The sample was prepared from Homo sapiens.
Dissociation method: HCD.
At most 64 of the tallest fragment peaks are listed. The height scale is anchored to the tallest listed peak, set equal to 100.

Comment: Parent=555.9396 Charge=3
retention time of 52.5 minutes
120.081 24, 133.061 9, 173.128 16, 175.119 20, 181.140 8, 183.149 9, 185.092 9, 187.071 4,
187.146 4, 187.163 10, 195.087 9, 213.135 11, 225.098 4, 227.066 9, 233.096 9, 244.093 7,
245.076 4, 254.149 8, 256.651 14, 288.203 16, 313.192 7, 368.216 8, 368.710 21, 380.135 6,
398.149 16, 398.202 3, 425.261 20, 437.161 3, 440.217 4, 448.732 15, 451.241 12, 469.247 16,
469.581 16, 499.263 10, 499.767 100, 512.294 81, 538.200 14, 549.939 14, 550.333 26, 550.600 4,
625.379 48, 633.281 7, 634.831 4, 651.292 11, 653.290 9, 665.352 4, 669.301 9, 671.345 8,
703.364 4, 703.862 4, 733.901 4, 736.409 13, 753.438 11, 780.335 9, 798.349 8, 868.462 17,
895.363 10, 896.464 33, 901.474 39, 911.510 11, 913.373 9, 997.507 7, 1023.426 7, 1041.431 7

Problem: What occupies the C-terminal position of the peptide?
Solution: Arginine (R)

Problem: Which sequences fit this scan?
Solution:
- EMHGTLEDQLSHLR: 99%

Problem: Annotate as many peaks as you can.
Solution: 512.294 is y4 | 625.379 is y5 | 368.710 is y6-17(2+) | 175.119 is y1 | 425.261 is y3 | 868.462 is y7 | 469.581 is y12(3+) iso1 | 398.149 is b3 | 469.247 is y12(3+) | 288.203 is y2 | 256.651 is y4(2+) | 549.939 is precursor-18(3+) | 736.409 is y6-17 | 651.292 is b6-18 | 753.438 is y6 | 213.135 is y3(2+) | 895.363 is b8-18 | 233.096 is a2 | 669.301 is b6 | 780.335 is b7-18 | 227.066 is int ED-18 | 913.373 is b8 | 195.087 is int HG | 368.216 is y6-18(2+) | 798.349 is b7 | 244.093 is int DQ | 313.192 is y5(2+) | 1023.426 is b9-18 | 997.507 is y8 | 1041.431 is b9 | 380.135 is b3-18 | 634.831 is y11(2+) | 703.862 is y12(2+) iso1 | 703.364 is y12(2+) | 225.098 is int SH | 245.076 is int ED | 437.161 is b4-18